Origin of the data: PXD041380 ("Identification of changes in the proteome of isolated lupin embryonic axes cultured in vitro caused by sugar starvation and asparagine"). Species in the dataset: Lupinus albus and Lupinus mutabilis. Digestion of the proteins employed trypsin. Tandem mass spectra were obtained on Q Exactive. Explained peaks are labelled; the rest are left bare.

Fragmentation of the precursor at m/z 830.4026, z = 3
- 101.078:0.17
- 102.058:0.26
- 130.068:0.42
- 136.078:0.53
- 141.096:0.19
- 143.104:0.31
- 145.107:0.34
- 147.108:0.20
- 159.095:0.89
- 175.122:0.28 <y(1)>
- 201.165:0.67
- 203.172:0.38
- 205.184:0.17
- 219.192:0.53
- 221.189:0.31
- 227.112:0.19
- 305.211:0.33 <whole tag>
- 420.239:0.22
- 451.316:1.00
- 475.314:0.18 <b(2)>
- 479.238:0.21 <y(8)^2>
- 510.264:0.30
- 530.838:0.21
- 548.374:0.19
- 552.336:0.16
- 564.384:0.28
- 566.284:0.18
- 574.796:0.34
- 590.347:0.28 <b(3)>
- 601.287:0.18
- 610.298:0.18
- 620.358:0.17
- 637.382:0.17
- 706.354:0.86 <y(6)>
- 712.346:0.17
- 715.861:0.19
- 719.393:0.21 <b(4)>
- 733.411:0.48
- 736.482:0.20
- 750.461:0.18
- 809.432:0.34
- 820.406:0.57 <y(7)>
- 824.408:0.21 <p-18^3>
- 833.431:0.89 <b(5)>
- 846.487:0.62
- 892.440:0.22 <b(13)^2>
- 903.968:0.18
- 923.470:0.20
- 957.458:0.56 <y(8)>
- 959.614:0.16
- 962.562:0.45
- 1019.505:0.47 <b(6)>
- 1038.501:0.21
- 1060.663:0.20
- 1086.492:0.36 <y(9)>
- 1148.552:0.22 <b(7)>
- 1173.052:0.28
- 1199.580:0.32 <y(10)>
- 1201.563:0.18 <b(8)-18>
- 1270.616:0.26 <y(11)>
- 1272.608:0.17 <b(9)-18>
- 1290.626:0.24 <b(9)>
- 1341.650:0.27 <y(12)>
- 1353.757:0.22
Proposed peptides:
* [+304.2054]-GIDENWEAALEHNP[+15.9949]EAFAR 70%
* none of these 30%
Precursor neutral mass: 2488.186 Da